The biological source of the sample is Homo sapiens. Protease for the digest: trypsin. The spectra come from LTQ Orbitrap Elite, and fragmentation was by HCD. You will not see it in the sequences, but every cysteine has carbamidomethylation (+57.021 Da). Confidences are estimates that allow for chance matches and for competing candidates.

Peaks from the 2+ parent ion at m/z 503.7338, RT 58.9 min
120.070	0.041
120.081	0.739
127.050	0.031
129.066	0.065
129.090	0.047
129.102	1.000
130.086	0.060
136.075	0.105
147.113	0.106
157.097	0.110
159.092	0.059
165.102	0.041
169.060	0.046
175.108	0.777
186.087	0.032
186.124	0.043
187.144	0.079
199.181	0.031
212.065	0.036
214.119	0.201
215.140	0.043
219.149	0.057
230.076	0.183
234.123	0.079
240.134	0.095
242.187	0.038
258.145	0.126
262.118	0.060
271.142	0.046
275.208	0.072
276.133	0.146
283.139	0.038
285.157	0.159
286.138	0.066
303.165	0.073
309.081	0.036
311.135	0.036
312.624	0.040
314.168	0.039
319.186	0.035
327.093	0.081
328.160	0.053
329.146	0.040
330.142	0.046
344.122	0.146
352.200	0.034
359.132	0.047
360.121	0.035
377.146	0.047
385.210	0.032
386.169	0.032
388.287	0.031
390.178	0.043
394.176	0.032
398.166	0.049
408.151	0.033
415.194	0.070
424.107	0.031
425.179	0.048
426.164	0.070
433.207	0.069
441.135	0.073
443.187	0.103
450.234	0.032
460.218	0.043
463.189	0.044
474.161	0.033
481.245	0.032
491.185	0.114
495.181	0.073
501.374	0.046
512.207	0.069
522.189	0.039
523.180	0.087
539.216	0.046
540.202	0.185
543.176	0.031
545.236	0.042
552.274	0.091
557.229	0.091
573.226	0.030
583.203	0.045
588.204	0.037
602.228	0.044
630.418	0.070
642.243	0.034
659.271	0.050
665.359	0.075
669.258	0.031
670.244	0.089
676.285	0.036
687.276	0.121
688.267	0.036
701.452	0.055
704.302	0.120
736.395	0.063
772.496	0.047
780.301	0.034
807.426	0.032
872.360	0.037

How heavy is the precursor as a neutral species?
Mass (neutral) 1005.453 Da, computed as (m/z − 1.00728) × 2.

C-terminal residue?
Valine, written V.

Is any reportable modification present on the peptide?
No, there is none to report.

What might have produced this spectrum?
{"GGVNDNFQGV": "99%"}

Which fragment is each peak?
y2 = 175.108, immonium F = 120.081, b3 = 214.119, b6-NH3 = 540.202, y3-H2O = 285.157, internal-NDN = 344.122, b7-NH3 = 687.276, b7 = 704.302, internal-NDNF = 491.185, y2-H2O = 157.097, b5 = 443.187, b6 = 557.229, y3 = 303.165, a5 = 415.194, b5-NH3 = 426.164, y4-NH3 = 433.207, y3-NH3 = 286.138, b4 = 328.160, b5-H2O = 425.179, internal-DNF = 377.146, b6-H2O = 539.216, internal-GVN = 271.142, a3 = 186.124, internal-NFQ = 390.178, internal-VND = 329.146, b9-NH3 = 872.360, b4-NH3 = 311.135, y4 = 450.234, internal-GVND = 386.169

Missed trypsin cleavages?
Count: 0.

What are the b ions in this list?
b3, b4, b5, b6 and b7.

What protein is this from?
Thrombospondin-1 (THBS1, P07996), residues 202 to 211.